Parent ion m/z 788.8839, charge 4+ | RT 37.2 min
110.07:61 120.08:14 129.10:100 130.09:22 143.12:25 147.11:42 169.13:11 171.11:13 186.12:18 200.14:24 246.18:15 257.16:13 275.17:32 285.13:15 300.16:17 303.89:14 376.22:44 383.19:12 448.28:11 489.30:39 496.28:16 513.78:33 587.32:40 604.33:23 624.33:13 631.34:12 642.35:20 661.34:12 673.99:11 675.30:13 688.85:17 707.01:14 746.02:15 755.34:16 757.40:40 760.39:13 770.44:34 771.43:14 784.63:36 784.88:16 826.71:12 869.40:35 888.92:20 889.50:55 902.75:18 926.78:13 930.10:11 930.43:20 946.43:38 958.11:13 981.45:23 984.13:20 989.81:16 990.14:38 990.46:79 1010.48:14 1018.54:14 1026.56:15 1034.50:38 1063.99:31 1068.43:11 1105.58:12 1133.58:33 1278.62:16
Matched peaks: 147.11 is y1 +K, 246.18 is y2 +V, 448.28 is y4 +TT, 889.50 is y8, 1026.56 is y9 +H, 513.78 is y9(2+), 587.32 is y10(2+) +F, 888.92 is y15(2+), 946.43 is y16(2+) +D, 1010.48 is y17(2+) +K, 673.99 is y17(3+), 707.01 is y18(3+) +V, 989.81 is y24(3+), 186.12 is b2 +GK, 661.34 is b5 +W(kyn)ER, 1034.50 is b8 +PFE, 1133.58 is b9 +V, 631.34 is b10(2+) +K, 688.85 is b11(2+) +D, 990.46 is b16(2+), 1063.99 is b17(2+) +F, 755.34 is b18(3+) +H, 826.71 is b20(3+) +VD, 869.40 is b21(3+) +Q, 129.10 is y1-18, 130.09 is y1-17, 981.45 is b16-18(2+), 1105.58 is a9, 784.63 is precursor-17(4+), 285.13 is internal FH, 110.07 is imm(H), 120.08 is imm(F), 784.88 is precursor-17(4+) iso1, 990.14 is y24(3+) iso1
Leading candidate: GKW(kyn)ERPFEVKDTEEEDFHVDQVTTVK
How sure: strong, 85%
Modified residues: oxidation to kynurenine on W3
Formula: C139H210N36O48
Intensity explained: 62%
Bonds covered: 14 of 25
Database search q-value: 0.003
Protein: Alpha-1-antitrypsin (SERPINA1, P01009)
Position in protein: 216-241
Measured neutral mass: 3151.506 Da
Residues the ladder does not order: G1-K2, W3-R5, P6-E8, T12-D16, V19-D20

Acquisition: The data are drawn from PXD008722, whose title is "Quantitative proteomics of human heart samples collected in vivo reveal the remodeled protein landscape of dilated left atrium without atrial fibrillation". Taxon: Homo sapiens. Sample conditions: material: right atrium biopsy; clinical group: mitral valve regurgitation; fraction: 7. Proteolysis: trypsin. Instrument and fragmentation method: Q Exactive, HCD.